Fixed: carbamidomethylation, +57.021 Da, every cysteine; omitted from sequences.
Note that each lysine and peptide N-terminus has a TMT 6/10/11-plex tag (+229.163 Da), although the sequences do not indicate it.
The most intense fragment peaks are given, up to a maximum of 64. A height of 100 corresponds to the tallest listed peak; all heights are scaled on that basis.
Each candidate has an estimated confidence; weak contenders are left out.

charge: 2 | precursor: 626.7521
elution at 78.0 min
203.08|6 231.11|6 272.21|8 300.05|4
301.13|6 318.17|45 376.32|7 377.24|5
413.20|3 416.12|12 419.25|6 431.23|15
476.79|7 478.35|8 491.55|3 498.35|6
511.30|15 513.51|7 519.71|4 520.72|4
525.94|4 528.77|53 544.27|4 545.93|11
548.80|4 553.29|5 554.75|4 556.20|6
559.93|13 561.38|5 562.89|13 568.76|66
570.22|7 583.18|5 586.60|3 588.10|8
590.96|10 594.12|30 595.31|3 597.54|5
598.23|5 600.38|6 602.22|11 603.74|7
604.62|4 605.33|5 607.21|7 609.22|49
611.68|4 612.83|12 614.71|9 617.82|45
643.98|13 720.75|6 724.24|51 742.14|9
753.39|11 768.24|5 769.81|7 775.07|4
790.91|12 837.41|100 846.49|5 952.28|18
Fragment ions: 301.13 -> y2 +S[Phospho]D, 416.12 -> y3 +D, 528.77 -> y4 +L, 643.98 -> y5 +D, 775.07 -> y6 +M, 478.35 -> b2 +FT, 609.22 -> b3 +M, 724.24 -> b4 +D, 837.41 -> b5 +L, 952.28 -> b6 +D, 203.08 -> y2-H3PO4, 318.17 -> y3-H3PO4, 431.23 -> y4-H3PO4, 545.93 -> y5-H3PO4, 617.82 -> parent-H2O^2
Putative peptide: FTMDLDS[Phospho]D (confidence 99%)
Error: -2.9 ppm; Matched intensity: 52%; Bonds covered: 5 of 7; Protein match: DNA topoisomerase 2-alpha (TOP2A, P11388); Position in protein: 1326-1333; Measured neutral mass: 1251.490 Da; Cleavage: one end was not made by the enzyme; Order not fixed by the main ion series: F1-T2, S7-D8

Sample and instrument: Species sampled: Homo sapiens. Digestion enzyme: trypsin. Run on Orbitrap Fusion Lumos, fragmented with CID. Low-resolution MS/MS; allow 0.5 m/z on fragment masses.